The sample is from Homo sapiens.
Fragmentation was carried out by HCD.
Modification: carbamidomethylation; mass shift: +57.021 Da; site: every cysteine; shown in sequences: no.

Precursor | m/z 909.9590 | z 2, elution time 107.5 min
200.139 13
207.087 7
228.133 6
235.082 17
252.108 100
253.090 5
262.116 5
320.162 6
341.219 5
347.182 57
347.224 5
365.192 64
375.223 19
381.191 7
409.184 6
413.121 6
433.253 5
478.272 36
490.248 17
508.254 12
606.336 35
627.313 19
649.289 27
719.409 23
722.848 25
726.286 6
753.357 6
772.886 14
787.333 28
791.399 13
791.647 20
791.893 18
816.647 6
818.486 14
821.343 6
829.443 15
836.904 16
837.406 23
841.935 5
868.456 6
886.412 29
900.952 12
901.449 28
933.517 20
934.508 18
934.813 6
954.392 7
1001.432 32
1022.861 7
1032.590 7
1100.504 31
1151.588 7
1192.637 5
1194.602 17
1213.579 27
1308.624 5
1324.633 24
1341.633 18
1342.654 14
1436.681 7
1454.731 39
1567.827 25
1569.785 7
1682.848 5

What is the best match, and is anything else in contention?
HNILQIVDVCHDVEK
Confidence in the match: near certain, 99%

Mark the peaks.
m/z 200.139: int NI-CO
m/z 228.133: int NI
m/z 235.082: b2-NH3
m/z 252.108: b2
m/z 341.219: int NIL
m/z 347.182: b3-H2O
m/z 365.192: b3
m/z 375.223: y3
m/z 413.121: int CHD
m/z 478.272: b4
m/z 490.248: y4
m/z 606.336: b5
m/z 627.313: y5
m/z 719.409: b6
m/z 722.848: b12²⁺
m/z 787.333: y6
m/z 818.486: b7
m/z 836.904: b14²⁺
m/z 837.406: b14²⁺+i
m/z 886.412: y7
m/z 900.952: p-H2O²⁺
m/z 901.449: p-NH3²⁺
m/z 933.517: b8
m/z 1001.432: y8
m/z 1032.590: b9
m/z 1100.504: y9
m/z 1192.637: b10
m/z 1213.579: y10
m/z 1324.633: y11-NH3
m/z 1341.633: y11
m/z 1454.731: y12
m/z 1567.827: y13

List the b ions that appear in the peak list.
b2, b3, b4, b5, b6, b7, b8, b9, b10, b12 and b14.

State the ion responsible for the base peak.
Ion: b2. m/z: 252.108. Corresponds to the first 2 residues (HN), charge 1+.